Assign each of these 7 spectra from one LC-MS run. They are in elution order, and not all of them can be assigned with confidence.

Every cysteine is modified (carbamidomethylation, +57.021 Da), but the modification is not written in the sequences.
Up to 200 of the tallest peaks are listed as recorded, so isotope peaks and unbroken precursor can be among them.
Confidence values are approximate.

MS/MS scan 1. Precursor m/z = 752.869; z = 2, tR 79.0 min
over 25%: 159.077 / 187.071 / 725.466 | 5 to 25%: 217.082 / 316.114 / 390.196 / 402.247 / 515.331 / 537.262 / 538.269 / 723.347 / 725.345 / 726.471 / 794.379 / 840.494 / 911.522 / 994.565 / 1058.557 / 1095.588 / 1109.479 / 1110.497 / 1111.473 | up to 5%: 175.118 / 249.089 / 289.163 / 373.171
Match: TDETM[+15.9949]ADPLLLNR - 0.99
Modified residues: oxidation on M5 | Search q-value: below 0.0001 | Source protein: UDP-sulfoquinovose synthase (SQD1, Q763T6) | Species: Chlamydomonas reinhardtii
Ions assigned:
175.12 y1 +R
289.16 y2 +N
402.25 y3 +L
515.33 y4 +L
725.47 y6 +PL
840.49 y7 +D
911.52 y8 +A
1058.56 y9 +M[+15.9949]
217.08 b2 +TD
994.57 y9-CH4SO
159.08 int AD-CO
187.07 int AD
249.09 int TM[+15.9949]
726.47 y6 isotope

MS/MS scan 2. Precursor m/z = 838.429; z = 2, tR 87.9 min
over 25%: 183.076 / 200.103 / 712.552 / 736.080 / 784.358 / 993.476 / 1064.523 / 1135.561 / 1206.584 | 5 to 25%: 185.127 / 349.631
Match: LAADVAAASEELTSTAR - 0.90
Modified residues: none | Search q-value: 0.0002 | Source protein: Uncharacterized protein (CHLRE_11g475050v5, A0A2K3D898) | Species: Chlamydomonas reinhardtii
Ions assigned:
993.48 y9
1064.52 y10 +A
1135.56 y11 +A
1206.58 y12 +A
185.13 b2 +LA

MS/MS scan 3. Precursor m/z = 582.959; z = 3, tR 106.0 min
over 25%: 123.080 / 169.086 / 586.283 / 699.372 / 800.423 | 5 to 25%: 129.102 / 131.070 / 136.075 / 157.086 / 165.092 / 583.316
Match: VSSM[+15.9949]LLDGQTLEFYK - 0.60
Ions assigned:
586.28 y4
699.37 y5 +L
800.42 y6 +T
129.10 y1-H2O
136.08 immonium Y

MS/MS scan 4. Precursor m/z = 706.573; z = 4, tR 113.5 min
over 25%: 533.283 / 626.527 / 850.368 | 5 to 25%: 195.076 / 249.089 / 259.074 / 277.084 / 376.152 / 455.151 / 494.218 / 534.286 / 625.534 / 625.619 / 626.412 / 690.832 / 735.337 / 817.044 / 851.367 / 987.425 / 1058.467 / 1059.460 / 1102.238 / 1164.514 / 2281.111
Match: M[+15.9949]EVSGQSDEHLYFLLAHDSDPFNR - 0.90
Modified residues: oxidation on M1 | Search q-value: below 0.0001 | Source protein: Uncharacterized protein (CHLRE_04g213250v5, A0A2K3DTW7) | Species: Chlamydomonas reinhardtii
Ions assigned:
533.28 y4
735.34 y6 +SD
850.37 y7 +D
987.43 y8 +H
494.22 y8++
1058.47 y9 +A
277.08 b2 +M[+15.9949]E
376.15 b3 +V
259.07 b2-H2O
249.09 a2
455.15 int HDSD
534.29 y4 isotope
851.37 y7 isotope

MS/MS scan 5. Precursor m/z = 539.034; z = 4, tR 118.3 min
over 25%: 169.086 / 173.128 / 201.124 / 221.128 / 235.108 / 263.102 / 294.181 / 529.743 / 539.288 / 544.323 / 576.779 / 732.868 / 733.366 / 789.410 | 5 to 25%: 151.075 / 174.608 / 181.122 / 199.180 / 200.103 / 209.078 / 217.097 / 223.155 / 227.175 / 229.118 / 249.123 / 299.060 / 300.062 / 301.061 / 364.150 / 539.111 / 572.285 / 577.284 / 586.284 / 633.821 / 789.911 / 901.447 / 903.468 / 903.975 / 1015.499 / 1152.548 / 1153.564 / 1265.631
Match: VTFDILAQLHNNQDHIFK - 0.99
Modified residues: none | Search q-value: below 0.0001 | Source protein: Uncharacterized protein (CHLRE_12g554350v5, A0A2K3D5W8) | Species: Chlamydomonas reinhardtii
Ions assigned:
294.18 y2 +FK
544.32 y4 +HI
901.45 y7 +NQD
1015.50 y8 +N
1152.55 y9 +H
576.78 y9++
1265.63 y10 +L
732.87 y12++ +AQ
789.41 y13++ +L
903.47 y15++ +DI
201.12 b2 +VT
173.13 a2
199.18 int IL-CO
200.10 int AQ
221.13 int TF-CO
227.18 int IL
229.12 int DI
235.11 int FD-CO
249.12 int TF
263.10 int FD
364.15 int TFD
577.28 y9++ isotope
733.37 y12++ isotope
789.91 y13++ isotope
903.98 y15++ isotope

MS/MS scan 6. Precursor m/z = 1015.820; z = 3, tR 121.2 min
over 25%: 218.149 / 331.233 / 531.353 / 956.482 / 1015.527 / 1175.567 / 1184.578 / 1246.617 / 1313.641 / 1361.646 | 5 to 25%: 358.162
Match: ERPIM[+15.9949]IAEVEELEEDADDGEEVTVLAK - 0.90
Modified residues: oxidation on M5 | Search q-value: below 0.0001 | Source protein: Lon N-terminal domain-containing protein (CHLRE_02g141550v5, A0A2K3E436) | Species: Chlamydomonas reinhardtii
Ions assigned:
218.15 y2 +AK
331.23 y3 +L
531.35 y5 +TV
1175.57 y11
1246.62 y12 +A
1361.65 y13 +D
956.48 b8
1184.58 b10 +VE
1313.64 b11 +E
358.16 int EVE

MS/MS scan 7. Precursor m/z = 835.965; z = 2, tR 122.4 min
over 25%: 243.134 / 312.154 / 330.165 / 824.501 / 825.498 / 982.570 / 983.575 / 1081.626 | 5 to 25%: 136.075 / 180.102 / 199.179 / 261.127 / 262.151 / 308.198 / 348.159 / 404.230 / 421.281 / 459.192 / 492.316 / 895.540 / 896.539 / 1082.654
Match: IESIM[+15.9949]VSAPPLIAWK - 0.99
Modified residues: oxidation on M5 | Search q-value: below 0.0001 | Source protein: Coproporphyrinogen III oxidase isoform CPX2 (CPX2, Q4U0V8) | Species: Chlamydomonas reinhardtii
Ions assigned:
404.23 y3 +AWK
824.50 y7
895.54 y8 +A
982.57 y9 +S
243.13 b2 +IE
330.17 b3 +S
312.15 b3-H2O
261.13 int IM[+15.9949]
308.20 int PPL
348.16 int SIM[+15.9949]
421.28 int PPLI
492.32 int PPLIA
825.50 y7 isotope
983.58 y9 isotope

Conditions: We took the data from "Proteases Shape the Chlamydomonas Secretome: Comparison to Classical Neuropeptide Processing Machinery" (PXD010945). Sample from Chlamydomonas reinhardtii. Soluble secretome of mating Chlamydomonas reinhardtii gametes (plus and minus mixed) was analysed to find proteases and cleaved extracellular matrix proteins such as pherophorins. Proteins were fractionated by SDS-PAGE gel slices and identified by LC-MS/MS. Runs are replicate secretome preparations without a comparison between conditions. Sample details: material: soluble secretome of mating gametes; extract: SDS-PAGE gel slice, tryptic digest. Cleaved with trypsin. Analysis was carried out on Orbitrap Fusion.